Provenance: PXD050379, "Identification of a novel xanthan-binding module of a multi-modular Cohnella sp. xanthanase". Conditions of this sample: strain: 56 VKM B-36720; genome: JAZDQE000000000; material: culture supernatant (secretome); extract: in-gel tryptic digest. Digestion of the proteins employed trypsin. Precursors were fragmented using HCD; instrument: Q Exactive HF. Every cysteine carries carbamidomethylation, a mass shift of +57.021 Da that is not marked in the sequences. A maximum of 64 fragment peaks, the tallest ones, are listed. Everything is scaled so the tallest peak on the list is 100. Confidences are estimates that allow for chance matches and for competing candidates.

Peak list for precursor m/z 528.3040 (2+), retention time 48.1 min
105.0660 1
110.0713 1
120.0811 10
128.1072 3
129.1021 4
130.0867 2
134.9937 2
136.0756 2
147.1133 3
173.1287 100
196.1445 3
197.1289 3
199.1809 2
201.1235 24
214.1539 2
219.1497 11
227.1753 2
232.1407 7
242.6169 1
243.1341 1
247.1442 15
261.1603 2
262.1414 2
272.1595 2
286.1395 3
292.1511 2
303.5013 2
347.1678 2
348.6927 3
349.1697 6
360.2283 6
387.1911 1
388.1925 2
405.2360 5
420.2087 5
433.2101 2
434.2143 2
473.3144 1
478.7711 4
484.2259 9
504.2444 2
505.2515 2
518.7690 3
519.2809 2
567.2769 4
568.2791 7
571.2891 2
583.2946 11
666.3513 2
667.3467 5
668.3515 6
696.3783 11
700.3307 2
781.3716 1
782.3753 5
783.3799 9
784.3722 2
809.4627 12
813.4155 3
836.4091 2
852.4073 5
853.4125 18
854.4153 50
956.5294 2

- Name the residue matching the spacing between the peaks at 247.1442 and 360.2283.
  The two peaks differ by 113.0841; this matches leucine or isoleucine (L/I), residue mass 113.0841.

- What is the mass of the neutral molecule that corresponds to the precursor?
  Mass (neutral) 1054.593 Da, computed as (m/z − 1.00728) × 2.

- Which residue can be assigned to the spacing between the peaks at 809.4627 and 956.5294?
  Observed difference: 147.0667. Matching residue: phenylalanine (F). Residue mass: 147.0684.

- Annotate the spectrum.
  232.1407 -> y2 | 347.1678 -> y3 | 484.2259 -> y4 | 242.6169 -> y4²⁺ | 583.2946 -> y5 | 292.1511 -> y5²⁺ | 696.3783 -> y6 | 348.6927 -> y6²⁺ | 809.4627 -> y7 | 405.2360 -> y7²⁺ | 956.5294 -> y8 | 478.7711 -> y8²⁺ | 247.1442 -> b2 | 360.2283 -> b3 | 473.3144 -> b4 | 219.1497 -> a2 | 110.0713 -> imm. H | 120.0811 -> imm. F

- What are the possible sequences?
  * VFLLVHDGR, 99%

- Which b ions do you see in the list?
  b2, b3 and b4.

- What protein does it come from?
  Tail sheath protein (DFP98_1047, A0A3D9KGM3, Cohnella phaseoli), residues 355 to 363.